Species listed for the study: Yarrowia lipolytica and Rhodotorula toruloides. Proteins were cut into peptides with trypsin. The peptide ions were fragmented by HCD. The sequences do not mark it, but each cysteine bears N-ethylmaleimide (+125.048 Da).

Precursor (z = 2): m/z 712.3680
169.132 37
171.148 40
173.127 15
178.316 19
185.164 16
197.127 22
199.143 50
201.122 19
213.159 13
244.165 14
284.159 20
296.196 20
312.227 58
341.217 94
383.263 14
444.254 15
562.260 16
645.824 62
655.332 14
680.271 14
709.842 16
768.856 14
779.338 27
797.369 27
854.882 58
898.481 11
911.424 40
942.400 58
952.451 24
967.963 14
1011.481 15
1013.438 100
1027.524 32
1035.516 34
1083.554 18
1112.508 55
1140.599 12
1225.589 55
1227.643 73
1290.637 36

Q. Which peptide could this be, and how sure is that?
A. VVLVAYVDESDSK
Confidence: 0.99

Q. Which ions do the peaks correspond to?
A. y9 at 1013.438; b3 at 312.227; y8 at 942.400; y11 at 1225.589; y10 at 1112.508; b2 at 199.143; a2 at 171.148; y7 at 779.338; y6 at 680.271; int(VLVA) at 383.263

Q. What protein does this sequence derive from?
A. Protein disulfide-isomerase (FGENESH: predicted gene_13.52, A0A0K3CT26, Rhodotorula toruloides), residues 197 to 209 (other genes whose proteins hold it: 3).

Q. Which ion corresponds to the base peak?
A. m/z 1013.438 corresponds to y9, i.e. the last 9 residues (AYVDESDSK), charge 1+.

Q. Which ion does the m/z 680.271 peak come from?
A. The annotation at m/z 680.271 is y6, which stands for the last 6 residues (DESDSK), charge 1+.

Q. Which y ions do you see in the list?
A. y6, y7, y8, y9, y10 and y11.